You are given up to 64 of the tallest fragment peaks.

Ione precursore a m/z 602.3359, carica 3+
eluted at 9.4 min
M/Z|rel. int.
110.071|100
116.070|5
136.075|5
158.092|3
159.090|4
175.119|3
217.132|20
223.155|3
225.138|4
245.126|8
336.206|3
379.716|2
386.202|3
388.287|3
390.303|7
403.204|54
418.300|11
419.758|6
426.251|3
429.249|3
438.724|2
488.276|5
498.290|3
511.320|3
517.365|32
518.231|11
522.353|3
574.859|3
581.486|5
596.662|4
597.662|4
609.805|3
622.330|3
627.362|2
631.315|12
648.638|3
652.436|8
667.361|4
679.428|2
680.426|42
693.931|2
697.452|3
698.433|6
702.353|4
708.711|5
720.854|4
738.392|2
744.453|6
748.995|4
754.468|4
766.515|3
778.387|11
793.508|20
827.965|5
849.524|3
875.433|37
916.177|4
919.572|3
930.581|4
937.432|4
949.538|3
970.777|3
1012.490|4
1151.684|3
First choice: [+304.2071]-LVYIHPFIDGNGR (99%)
Modifications: a TMTpro tag on the N-terminus | Elemental formula: C78[13C]7H130N20[15N]2O21 | Error: -5.4 ppm | Explained intensity: 72% | Bond coverage: 10 of 12 | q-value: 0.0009 | Protein's organism: Homo sapiens | Observed mass: 1803.986 Da
Peak assignments:
* 110.071 = H immonium
* 136.075 = Y immonium
* 158.092 = y1-NH3+
* 175.119 = y1+
* 217.132 = PF-CO internal
* 245.126 = PF internal
* 390.303 = a1+
* 403.204 = y4+
* 418.300 = b1+
* 517.365 = b2+
* 518.231 = y5+
* 596.662 = prec-NH3+++
* 631.315 = y6+
* 652.436 = a3+
* 680.426 = b3+
* 778.387 = y7+
* 793.508 = b4+
* 875.433 = y8+
* 930.581 = b5+
* 1012.490 = y9+

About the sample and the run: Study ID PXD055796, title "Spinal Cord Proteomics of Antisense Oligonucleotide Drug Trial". Sample source (organism): Homo sapiens. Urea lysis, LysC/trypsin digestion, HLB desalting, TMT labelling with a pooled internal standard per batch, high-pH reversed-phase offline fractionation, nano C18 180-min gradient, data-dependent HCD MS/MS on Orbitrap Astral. Experimental condition: run type: fraction series; material: spinal cord tissue; extract: high-pH reversed-phase peptide fraction; fraction: 25. The peptides come from proteins digested with trypsin. MS instrument: Orbitrap Astral | fragmentation: HCD.